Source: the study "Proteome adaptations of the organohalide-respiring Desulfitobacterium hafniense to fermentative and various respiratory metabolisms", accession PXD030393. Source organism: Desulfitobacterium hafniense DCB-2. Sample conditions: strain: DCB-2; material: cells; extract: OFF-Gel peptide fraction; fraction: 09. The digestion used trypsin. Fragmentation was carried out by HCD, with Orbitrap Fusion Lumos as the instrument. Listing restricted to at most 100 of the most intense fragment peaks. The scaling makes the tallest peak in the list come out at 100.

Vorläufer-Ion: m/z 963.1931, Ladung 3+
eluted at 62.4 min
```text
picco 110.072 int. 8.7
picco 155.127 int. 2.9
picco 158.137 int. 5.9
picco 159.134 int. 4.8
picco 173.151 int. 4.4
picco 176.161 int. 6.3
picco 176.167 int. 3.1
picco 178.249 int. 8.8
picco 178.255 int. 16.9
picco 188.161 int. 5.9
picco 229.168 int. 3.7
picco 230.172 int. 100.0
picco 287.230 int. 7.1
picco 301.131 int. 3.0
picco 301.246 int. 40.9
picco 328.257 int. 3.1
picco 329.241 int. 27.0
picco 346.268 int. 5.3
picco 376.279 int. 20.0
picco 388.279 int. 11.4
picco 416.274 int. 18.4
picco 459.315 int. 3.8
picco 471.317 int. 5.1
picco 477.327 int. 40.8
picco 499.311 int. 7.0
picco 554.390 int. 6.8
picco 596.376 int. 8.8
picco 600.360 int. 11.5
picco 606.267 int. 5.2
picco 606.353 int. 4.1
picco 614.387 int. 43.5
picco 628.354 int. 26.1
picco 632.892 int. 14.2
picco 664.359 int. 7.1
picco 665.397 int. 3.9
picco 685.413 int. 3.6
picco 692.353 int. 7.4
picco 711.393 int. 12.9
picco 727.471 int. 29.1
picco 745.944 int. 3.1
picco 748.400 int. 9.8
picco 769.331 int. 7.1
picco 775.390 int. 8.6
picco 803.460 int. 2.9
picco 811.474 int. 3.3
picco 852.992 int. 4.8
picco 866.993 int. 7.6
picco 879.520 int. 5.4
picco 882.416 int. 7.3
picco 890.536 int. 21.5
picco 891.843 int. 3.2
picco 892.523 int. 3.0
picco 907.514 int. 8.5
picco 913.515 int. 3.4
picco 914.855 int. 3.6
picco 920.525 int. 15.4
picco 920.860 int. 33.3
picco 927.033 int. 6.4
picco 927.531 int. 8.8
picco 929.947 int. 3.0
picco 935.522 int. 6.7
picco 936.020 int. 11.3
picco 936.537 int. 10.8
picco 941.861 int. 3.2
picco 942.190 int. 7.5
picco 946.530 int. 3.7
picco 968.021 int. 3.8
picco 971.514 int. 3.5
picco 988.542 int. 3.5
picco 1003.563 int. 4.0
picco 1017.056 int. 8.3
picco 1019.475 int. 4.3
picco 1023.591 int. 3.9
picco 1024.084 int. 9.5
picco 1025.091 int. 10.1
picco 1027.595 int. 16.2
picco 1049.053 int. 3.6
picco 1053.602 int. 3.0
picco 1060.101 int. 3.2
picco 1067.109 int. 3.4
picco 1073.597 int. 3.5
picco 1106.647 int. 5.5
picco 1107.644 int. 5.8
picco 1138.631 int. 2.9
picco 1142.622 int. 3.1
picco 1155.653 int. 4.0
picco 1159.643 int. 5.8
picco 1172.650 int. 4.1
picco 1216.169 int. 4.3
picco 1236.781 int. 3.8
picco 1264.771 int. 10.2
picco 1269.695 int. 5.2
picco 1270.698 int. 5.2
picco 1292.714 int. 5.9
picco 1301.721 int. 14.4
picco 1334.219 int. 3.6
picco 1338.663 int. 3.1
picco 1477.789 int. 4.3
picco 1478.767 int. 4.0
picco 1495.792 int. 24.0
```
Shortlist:
#1 (tmt)-VSM(ox)EM(ox)PVK(tmt)PENQHYLHTK(tmt) [99%]
Monoisotopic mass: 2886.5341 Da | Mass error: +8.1 ppm | Explained intensity: 59% | Bonds covered: 14 of 17
Annotation:
* 110.072 = H immonium
* 230.172 = whole tag
* 301.246 = a1
* 329.241 = b1
* 376.279 = y1
* 388.279 = a2
* 416.274 = b2
* 459.315 = y2-H2O
* 477.327 = y2
* 499.311 = b3-CH4SO
* 554.390 = internal PVK(tmt)
* 596.376 = y3-H2O
* 606.267 = internal PENQH
* 614.387 = y3
* 628.354 = b4-CH4SO
* 664.359 = a4
* 692.353 = b4
* 727.471 = y4
* 748.400 = y10++
* 769.331 = internal PENQHY
* 775.390 = b5-CH4SO
* 890.536 = y5
* 927.033 = y11++
* 927.531 = y11++ isotope
* 941.861 = prec-CH4SO+++
* 942.190 = prec-CH4SO+++ isotope
* 971.514 = b7-CH4SO
* 1025.091 = y13++
* 1027.595 = y6
* 1138.631 = y7-NH3
* 1155.653 = y7
* 1269.695 = y8
* 1270.698 = y8 isotope
* 1477.789 = y10-H2O
* 1478.767 = y10-NH3
* 1495.792 = y10